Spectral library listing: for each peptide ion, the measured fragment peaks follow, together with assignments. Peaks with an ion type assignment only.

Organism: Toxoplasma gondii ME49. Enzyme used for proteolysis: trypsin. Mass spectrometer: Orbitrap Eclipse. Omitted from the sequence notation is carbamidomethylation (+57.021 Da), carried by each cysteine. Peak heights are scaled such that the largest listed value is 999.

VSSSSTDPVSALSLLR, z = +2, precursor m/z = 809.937
	159.112 (37) a2
	175.072 (30) internal-SS
	175.119 (69) y1
	187.108 (33) b2
	189.086 (26) internal-ST
	197.128 (28) internal-PV
	201.124 (30) internal-LS
	256.128 (48) b3-H2O
	258.145 (43) internal-VSA
	343.161 (56) b4-H2O
	478.302 (105) y9++
	488.320 (55) y4
	601.404 (58) y5
	664.285 (43) b7
	672.443 (74) y6
	759.475 (150) y7
	842.398 (48) b9-H2O
	858.543 (45) y8
	955.595 (999) y9
	1070.620 (209) y10
	1171.671 (175) y11
	1258.701 (133) y12
	1345.732 (74) y13
	1432.768 (56) y14
Confidence in the match: 0.99